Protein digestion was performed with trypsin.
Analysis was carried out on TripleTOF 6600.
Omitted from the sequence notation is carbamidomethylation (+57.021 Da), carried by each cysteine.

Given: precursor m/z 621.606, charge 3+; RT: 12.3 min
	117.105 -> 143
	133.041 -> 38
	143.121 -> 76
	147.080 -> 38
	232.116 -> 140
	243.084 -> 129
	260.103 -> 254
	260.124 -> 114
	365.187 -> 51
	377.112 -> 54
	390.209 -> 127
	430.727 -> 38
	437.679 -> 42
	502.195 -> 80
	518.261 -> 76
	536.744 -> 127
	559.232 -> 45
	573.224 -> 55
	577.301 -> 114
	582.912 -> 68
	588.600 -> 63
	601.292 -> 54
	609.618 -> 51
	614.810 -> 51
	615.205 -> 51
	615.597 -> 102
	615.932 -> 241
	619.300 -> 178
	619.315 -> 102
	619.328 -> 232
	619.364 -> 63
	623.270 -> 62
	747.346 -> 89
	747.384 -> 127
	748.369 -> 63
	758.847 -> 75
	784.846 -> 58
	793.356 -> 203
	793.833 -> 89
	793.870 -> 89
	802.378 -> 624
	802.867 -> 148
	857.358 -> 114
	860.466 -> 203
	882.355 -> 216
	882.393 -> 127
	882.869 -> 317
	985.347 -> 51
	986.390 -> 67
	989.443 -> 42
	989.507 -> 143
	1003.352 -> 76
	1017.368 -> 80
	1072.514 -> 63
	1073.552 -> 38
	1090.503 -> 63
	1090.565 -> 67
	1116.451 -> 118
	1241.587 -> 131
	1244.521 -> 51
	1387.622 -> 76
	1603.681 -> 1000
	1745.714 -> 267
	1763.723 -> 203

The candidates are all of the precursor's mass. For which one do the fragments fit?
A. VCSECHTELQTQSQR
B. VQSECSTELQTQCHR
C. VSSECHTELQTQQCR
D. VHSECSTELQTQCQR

A
Matched fragment ions of the b and y series: 17 for A, 2 for B, 2 for C and 2 for D.

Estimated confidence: very strong
Ions assigned: 390.209 (y3), 518.261 (y4), 619.315 (y5), 747.384 (y6), 860.466 (y7), 430.727 (y7²⁺), 989.507 (y8), 1090.565 (y9), 1387.622 (y11), 758.847 (y12²⁺), 1603.681 (y13), 1763.723 (y14), 882.393 (y14²⁺), 260.103 (b2), 1003.352 (b8), 1116.451 (b9), 1244.521 (b10), 365.187 (y6-H2O²⁺), 793.356 (y13-H2O²⁺), 793.833 (y13-NH3²⁺), 1745.714 (y14-H2O), 985.347 (b8-H2O), 615.597 (precursor-H2O³⁺), 615.932 (precursor-NH3³⁺), 377.112 (int CSE)